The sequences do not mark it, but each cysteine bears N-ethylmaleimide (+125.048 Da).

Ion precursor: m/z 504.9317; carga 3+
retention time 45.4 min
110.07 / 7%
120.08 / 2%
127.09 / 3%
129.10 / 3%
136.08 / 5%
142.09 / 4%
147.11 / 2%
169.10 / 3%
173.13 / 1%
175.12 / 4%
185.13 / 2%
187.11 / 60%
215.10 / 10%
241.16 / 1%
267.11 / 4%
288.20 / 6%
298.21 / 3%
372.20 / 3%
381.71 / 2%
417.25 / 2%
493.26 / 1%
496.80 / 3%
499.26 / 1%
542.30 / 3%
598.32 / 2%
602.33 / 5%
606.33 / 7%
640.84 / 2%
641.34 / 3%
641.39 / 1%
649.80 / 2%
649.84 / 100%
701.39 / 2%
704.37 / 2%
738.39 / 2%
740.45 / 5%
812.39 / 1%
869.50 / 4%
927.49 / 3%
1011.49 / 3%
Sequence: DVSQRPEVGQELR 0.99
Intensity explained: 75%
Assignments: 649.84 (y11++); 187.11 (a2); 215.10 (b2); 606.33 (y10++); 288.20 (y2); 602.33 (y5); 175.12 (y1); 542.30 (y9++); 927.49 (y8); 641.34 (y11-NH3++); 372.20 (SQR internal); 701.39 (y6); 640.84 (y11-H2O++); 417.25 (y3); 812.39 (b7)

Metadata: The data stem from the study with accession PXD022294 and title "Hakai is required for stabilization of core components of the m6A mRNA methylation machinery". The sample under study is from Drosophila melanogaster. Recorded for this sample: strain: S2R+; material: cells; silac mix: Hakai knockdown (heavy) vs lacZ control knockdown (light), forward. Proteolysis: trypsin. The instrument in this experiment was Q Exactive Plus; ions were fragmented by HCD.